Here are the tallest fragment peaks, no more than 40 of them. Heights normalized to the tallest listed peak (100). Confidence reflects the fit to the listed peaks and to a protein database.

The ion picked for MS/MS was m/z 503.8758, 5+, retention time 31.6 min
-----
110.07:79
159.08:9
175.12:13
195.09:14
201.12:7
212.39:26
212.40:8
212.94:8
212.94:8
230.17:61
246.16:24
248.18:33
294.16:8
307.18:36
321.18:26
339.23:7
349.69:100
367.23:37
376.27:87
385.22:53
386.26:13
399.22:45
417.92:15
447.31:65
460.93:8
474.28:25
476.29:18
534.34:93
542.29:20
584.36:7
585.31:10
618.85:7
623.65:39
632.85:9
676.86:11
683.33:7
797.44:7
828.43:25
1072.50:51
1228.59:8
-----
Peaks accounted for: y1 +K(tmt) = 376.27, y2 +A = 447.31, y3 +S = 534.34, b1 +(tmt)-H = 367.23, b3^2 +HH = 321.18, b4^2 +G = 349.69, b5 +V = 797.44, b5^2 = 399.22, b7^3 +PK(tmt) = 417.92, b8^3 +E = 460.93, b10^3 +ED = 542.29, b11^3 +E = 585.31, b12^3 +D = 623.65, a1 = 339.23, a2 = 476.29, int. SA = 159.08, int. HG = 195.09, int. IS = 201.12, int. HGV = 294.16, int. PK(tmt)E = 584.36, int. PK(tmt)EED = 828.43, immonium H = 110.07, tag ion = 230.17
Interpretation: (tmt)-HHHGVPK(tmt)EEDEDISAK(tmt)
Chance of being right: 0.99
Also possible: nothing close
Formula: C101[13C]12H178N27[15N]3O34
Theoretical neutral mass: 2514.3435 Da
Precursor error: -0.4 ppm
Intensity explained: 70%
Bonds covered: 12 of 15
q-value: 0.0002
Species: Equus caballus
Observed mass: 2514.343 Da

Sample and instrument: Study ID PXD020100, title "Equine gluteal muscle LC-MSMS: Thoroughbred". The biological material was derived from Equus caballus. The study asks which muscle proteins and pathways underlie susceptibility to recurrent exertional rhabdomyolysis in Thoroughbred racehorses. Gluteus medius biopsies from race-trained mares taken after exercise were compared between healthy controls and RER-susceptible horses (between episodes) by TMT-labelled quantitative proteomics; dantrolene-treated susceptible horses were studied by RNA-seq. The single deposited run is a merged TMT11 multiplex containing all samples. Experimental condition: strain: Thoroughbred; material: gluteus medius muscle; mixed groups: 5 RER-susceptible and 5 control horses in one TMT11 multiplex. The digestion used trypsin. Analysis was carried out on Q Exactive HF.